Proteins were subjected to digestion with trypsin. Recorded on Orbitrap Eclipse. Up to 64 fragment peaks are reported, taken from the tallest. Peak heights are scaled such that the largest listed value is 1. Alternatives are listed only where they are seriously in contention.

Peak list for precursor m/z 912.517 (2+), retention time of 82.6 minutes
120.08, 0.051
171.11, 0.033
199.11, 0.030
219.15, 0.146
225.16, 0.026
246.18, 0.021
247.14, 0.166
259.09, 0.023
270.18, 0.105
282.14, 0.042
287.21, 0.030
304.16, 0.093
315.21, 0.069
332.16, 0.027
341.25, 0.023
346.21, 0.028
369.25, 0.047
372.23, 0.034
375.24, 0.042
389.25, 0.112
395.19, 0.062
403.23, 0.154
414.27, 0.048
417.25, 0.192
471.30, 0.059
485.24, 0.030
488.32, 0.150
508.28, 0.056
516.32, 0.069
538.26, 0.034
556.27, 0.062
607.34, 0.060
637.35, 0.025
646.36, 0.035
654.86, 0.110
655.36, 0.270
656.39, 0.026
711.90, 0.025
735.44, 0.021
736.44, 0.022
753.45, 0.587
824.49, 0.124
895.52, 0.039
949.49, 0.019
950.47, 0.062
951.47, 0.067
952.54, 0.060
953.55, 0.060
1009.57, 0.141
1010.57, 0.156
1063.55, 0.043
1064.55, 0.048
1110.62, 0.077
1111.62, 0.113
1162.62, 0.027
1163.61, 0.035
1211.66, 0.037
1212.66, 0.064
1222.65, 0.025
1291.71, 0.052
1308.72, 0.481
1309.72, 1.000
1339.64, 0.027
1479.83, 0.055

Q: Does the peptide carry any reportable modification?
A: No modifications to list.

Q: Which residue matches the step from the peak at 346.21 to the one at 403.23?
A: gap=57.02; residue=glycine (G); residue mass=57.02

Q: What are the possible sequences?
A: VFVGLPTTGGAAPPAEIVK (prob. 99%)

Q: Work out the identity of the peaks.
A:
120.08,imm F
171.11,int GL
199.11,int PT
219.15,a2
246.18,y2
247.14,b2
270.18,int VGL
304.16,int FVG
341.25,y3-H2O
346.21,b3
375.24,a4
395.19,int PPAE
403.23,b4
417.25,int FVGL
485.24,int PTTGGA
488.32,a5
508.28,int PPAEI
516.32,b5
607.34,int PPAEIV
654.86,y14^2
656.39,y6
735.44,y7-H2O
753.45,y7
824.49,y8
895.52,y9
952.54,y10
953.55,y10 isotope
1009.57,y11
1010.57,y11 isotope
1110.62,y12
1211.66,y13
1291.71,y14-NH3
1308.72,y14

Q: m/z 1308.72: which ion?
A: m/z 1308.72 is labelled y14, which refers to the last 14 residues (PTTGGAAPPAEIVK), charge 1+.